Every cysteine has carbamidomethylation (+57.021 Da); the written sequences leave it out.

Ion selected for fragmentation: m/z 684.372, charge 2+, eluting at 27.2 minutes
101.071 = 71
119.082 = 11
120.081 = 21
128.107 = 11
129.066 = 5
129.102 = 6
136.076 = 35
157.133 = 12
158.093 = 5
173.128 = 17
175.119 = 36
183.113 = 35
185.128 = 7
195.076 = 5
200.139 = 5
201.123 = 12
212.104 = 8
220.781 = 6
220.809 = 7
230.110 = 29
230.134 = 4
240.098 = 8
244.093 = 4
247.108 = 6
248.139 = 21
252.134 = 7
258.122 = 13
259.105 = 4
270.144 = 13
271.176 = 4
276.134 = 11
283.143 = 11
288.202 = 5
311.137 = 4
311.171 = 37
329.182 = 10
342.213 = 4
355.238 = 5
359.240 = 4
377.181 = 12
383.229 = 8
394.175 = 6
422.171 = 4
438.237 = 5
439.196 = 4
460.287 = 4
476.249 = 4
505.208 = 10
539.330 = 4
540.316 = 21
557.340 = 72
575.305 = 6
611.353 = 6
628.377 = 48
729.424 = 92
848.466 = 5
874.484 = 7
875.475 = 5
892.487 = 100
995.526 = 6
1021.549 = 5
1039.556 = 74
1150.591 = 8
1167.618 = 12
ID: VTQFYTAPTALR (0.99)
PTMs: none | Formula: C63H98N16O18 | Theoretical neutral mass: 1366.7245 Da | Matched intensity: 83% | Source protein: acetate--CoA ligase (PF3D7_0627800, C6KTB4) | Protein positions: 643-654 | Precursor neutral mass: 1366.729 Da
Assigned peaks:
Q immonium	101.071
F immonium	120.081
Y immonium	136.076
internal-AL-CO	157.133
y1-NH3+	158.093
a2+	173.128
y1+	175.119
b2-H2O+	183.113
internal-AL	185.128
b2+	201.123
internal-QF-CO	248.139
internal-TAP-H2O	252.134
internal-TAP	270.144
y2-NH3+	271.176
internal-QF	276.134
internal-FY-CO	283.143
y2+	288.202
internal-FY	311.137
b3-H2O+	311.171
b3+	329.182
y3-NH3+	342.213
y3+	359.240
internal-TQF	377.181
internal-PTAL	383.229
y8-NH3++	438.237
internal-QFY	439.196
y4+	460.287
b4+	476.249
y5-H2O+	539.330
y5-NH3+	540.316
y5+	557.340
y10-H2O++	575.305
y6-NH3+	611.353
y6+	628.377
y7+	729.424
y8-H2O+	874.484
y8+	892.487
y9-H2O+	1021.549
y9+	1039.556
y10-NH3+	1150.591
y10+	1167.618

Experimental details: Sampled organism(s): Plasmodium falciparum 3D7. The sample: genotype: episomal PfRbx1-myc expression; treatment: Myc-Trap immunoprecipitation; extract: anti-Myc immunoprecipitate eluate. Protein cleavage by trypsin. Mass spectrometer Q Exactive HF, fragmentation HCD.